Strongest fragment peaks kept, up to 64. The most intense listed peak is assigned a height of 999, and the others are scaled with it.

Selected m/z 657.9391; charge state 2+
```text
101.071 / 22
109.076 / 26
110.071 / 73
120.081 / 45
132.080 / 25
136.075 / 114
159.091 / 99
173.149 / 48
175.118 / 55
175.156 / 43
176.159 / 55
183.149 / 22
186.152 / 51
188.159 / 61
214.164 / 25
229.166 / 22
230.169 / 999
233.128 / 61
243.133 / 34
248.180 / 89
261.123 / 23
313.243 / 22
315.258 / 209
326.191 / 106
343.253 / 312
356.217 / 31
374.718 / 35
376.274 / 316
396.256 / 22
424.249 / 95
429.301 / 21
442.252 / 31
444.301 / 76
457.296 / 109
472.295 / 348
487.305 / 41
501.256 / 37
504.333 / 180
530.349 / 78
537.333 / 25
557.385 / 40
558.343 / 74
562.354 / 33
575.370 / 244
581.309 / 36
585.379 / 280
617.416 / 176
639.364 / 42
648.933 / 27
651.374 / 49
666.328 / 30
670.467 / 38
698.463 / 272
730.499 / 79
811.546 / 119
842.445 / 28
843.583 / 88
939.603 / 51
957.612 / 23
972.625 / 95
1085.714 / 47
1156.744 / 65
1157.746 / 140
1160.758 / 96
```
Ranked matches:
1. (tmt)-LELLLQK(tmt)	tentative
2. (tmt)-LEILLQK(tmt)	tentative
Annotation, taking the likeliest candidate: 376.27 (y1), 504.33 (y2), 617.42 (y3), 730.50 (y4), 843.58 (y5), 972.63 (y6), 343.25 (b1), 472.30 (b2), 585.38 (b3), 698.46 (b4), 811.55 (b5), 939.60 (b6), 487.31 (y2-NH3), 315.26 (a1), 444.30 (a2), 557.39 (a3), 670.47 (a4), 648.93 (p-H2O 2+), 243.13 (EL internal), 356.22 (ELL internal), 101.07 (immonium Q), 230.17 (intact tag)

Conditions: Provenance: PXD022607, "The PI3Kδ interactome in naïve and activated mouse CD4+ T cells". Species sampled: Mus musculus. Protein cleavage by trypsin. Fragmentation was carried out by HCD, with Q Exactive Plus as the instrument.